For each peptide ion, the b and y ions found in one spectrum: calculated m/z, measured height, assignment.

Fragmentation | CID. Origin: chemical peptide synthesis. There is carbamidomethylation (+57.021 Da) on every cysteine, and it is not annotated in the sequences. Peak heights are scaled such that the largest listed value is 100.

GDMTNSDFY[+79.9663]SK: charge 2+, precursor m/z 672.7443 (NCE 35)
[234.1448, 12] <y2> | [304.0962, 8] <b3> | [370.1385, 3] <y5++> | [405.1439, 29] <b4> | [413.6546, 1] <y6++> |
[470.6761, 3] <y7++> | [477.1745, 59] <y3> | [519.1868, 17] <b5> | [521.1999, 15] <y8++> | [586.7201, 87] <y9++> |
[606.2188, 14] <b6> | [624.2429, 54] <y4> | [644.2336, 8] <y10++> | [721.2457, 9] <b7> | [739.2698, 53] <y5> |
[826.3019, 100] <y6> | [868.3141, 24] <b8> | [940.3448, 90] <y7> | [1041.3925, 70] <y8> | [1111.3439, 26] <b9> |
[1172.4330, 4] <y9> | [1198.3759, 4] <b10>

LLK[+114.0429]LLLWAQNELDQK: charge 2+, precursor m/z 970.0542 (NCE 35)
[275.1714, 1] <y2> | [390.1983, 8] <y3> | [469.3133, 32] <b3> | [503.2824, 8] <y4> | [566.2751, 1] <y9++> |
[582.3973, 38] <b4> | [632.3250, 7] <y5> | [695.4814, 34] <b5> | [746.3679, 22] <y6> | [775.4587, 2] <b12++> |
[808.5655, 69] <b6> | [832.9722, 1] <b13++> | [856.9702, 52] <y13++> | [874.4265, 24] <y7> | [897.0015, 5] <b14++> |
[913.5121, 17] <y14++> | [945.4636, 83] <y8> | [994.6448, 46] <b7> | [1065.6819, 31] <b8> | [1131.5430, 100] <y9> |
[1193.7405, 15] <b9> | [1244.6270, 60] <y10> | [1307.7834, 7] <b10> | [1357.7111, 38] <y11> | [1436.8260, 9] <b11> |
[1470.7952, 28] <y12> | [1549.9100, 16] <b12> | [1664.9370, 23] <b13> | [1792.9956, 4] <b14>

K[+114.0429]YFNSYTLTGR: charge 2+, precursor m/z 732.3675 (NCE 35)
[232.1404, 6] <y2> | [333.1881, 18] <y3> | [355.6952, 2] <y6++> | [399.2112, 2] <y7++> | [406.2085, 25] <b2> |
[446.2722, 22] <y4> | [456.2327, 2] <y8++> | [459.2112, 3] <b6++> | [529.7669, 5] <y9++> | [547.3198, 31] <y5> |
[553.2769, 30] <b3> | [566.2771, 2] <b8++> | [611.2986, 15] <y10++> | [616.8010, 4] <b9++> | [645.3117, 7] <b10++> |
[667.3198, 23] <b4> | [710.3832, 40] <y6> | [754.3519, 5] <b5> | [797.4152, 33] <y7> | [911.4581, 43] <y8> |
[917.4152, 16] <b6> | [1018.4629, 9] <b7> | [1058.5265, 100] <y9> | [1131.5469, 13] <b8> | [1221.5898, 9] <y10> |
[1232.5946, 12] <b9> | [1289.6161, 3] <b10>

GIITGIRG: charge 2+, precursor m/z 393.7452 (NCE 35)
[171.1128, 14] <b2> | [232.1404, 3] <y2> | [284.1969, 22] <b3> | [308.6925, 39] <y6++> | [345.2245, 7] <y3> |
[356.2292, 11] <b7++> | [385.2445, 100] <b4> | [402.2459, 39] <y4> | [442.2660, 5] <b5> | [503.2936, 55] <y5> |
[555.3501, 4] <b6> | [616.3777, 46] <y6>

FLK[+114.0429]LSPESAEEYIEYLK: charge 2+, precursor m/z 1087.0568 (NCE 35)
[423.2602, 4] <y3> | [503.2976, 26] <b3> | [552.3028, 7] <y4> | [616.3817, 25] <b4> | [665.3868, 5] <y5> |
[703.4138, 29] <b5> | [800.4665, 1] <b6> | [828.4502, 8] <y6> | [875.9304, 2] <b14++> | [929.5091, 6] <b7> |
[956.9806, 16] <y15++> | [957.4928, 39] <y7> | [1014.0040, 4] <b16++> | [1016.5411, 3] <b8> | [1157.5725, 6] <y9> |
[1216.6208, 3] <b10> | [1244.6045, 11] <y10> | [1345.6635, 3] <b11> | [1373.6471, 4] <y11> | [1470.6998, 100] <y12> |
[1508.7268, 3] <b12> | [1557.7319, 68] <y13> | [1621.8108, 5] <b13> | [1670.8159, 32] <y14> | [1750.8534, 4] <b14> |
[1913.9167, 2] <b15>

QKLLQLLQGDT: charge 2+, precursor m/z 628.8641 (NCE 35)
[235.0925, 2] <y2> | [370.2449, 3] <b3> | [420.1725, 19] <y4> | [483.3289, 15] <b4> | [511.8215, 5] <b9++> |
[533.2566, 23] <y5> | [564.8348, 4] <y10++> | [569.3350, 100] <b10++> | [611.3875, 68] <b5> | [646.3406, 17] <y6> |
[724.4716, 10] <b6> | [774.3992, 19] <y7> | [837.5557, 17] <b7> | [887.4833, 6] <y8> | [965.6143, 11] <b8> |
[1000.5673, 8] <y9> | [1022.6357, 2] <b9> | [1137.6626, 2] <b10>